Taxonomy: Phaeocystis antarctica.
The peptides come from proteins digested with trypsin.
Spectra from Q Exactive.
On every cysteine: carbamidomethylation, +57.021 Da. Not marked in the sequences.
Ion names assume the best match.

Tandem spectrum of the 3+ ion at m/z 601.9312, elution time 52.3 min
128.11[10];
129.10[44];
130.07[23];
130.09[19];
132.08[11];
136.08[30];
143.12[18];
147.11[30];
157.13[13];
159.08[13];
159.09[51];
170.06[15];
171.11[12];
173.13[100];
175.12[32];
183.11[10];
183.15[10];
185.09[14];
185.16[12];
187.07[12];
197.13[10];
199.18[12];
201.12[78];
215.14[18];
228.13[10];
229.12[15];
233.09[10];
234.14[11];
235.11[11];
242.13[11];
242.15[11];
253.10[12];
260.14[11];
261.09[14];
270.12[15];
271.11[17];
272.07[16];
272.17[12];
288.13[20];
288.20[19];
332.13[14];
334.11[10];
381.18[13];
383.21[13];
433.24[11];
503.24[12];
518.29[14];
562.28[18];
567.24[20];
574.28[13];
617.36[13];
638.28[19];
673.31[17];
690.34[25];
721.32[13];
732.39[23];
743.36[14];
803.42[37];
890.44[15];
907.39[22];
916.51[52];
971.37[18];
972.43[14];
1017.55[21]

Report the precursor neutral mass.
1802.772 Da, i.e. (m/z − 1.00728) × 3.

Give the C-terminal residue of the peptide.
K = lysine.

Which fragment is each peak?
a2 at 173.13, b2 at 201.12, y1-H2O at 129.10, y1 at 147.11, y5 at 567.24, y6 at 638.28, y1-NH3 at 130.09, b9 at 890.44, internal-MEA at 332.13, y7-CH4SO at 721.32, y6-CH4SO at 574.28, y3 at 381.18, y5-CH4SO at 503.24, y2 at 234.14, internal-GEM(ox) at 334.11, internal-AVG at 228.13, b2-H2O at 183.11

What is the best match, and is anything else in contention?
* SITTMEAVGEM(ox)AADM(ox)SK (prob. 0.95)

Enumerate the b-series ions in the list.
b2 and b9.